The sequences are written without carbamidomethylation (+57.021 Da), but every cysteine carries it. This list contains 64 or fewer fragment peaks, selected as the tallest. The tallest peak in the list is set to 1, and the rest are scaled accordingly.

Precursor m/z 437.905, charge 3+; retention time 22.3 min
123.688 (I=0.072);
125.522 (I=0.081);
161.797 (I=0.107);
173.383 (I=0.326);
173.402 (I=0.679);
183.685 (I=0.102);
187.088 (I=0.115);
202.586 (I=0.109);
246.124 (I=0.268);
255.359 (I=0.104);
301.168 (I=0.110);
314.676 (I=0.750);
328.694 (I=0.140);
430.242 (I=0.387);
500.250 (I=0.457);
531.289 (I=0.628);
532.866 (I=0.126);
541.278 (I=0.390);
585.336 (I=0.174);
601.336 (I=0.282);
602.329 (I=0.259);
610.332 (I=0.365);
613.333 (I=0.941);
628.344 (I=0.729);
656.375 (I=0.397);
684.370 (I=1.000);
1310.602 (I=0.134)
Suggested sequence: ERDVLAPTGTPR - 90%
Molecular formula: C55H94N18O19 | Share of listed intensity explained: 63% | Cleavages seen: 5 of 11 | From protein: Transketolase (tkt3, A0A0D8FUT9) | Organism: Ferrimicrobium acidiphilum | Precursor neutral mass: 1310.693 Da
What each peak is: y6^2 = 314.68 | y4 = 430.24 | b4 = 500.25 | y5 = 531.29 | a5 = 585.34 | y6-18 = 610.33 | b5 = 613.33 | y6 = 628.34 | a6 = 656.38 | b6 = 684.37

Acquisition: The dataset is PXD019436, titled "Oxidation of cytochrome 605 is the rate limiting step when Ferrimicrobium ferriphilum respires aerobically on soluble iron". Sample species: Ferrimicrobium acidiphilum DSM 19497. Experimental condition: run type: fraction series; strain: DSM 19497; material: cells; fraction: basic reverse phase fraction 04. The digesting enzyme was trypsin. Acquired on Orbitrap Fusion with HCD.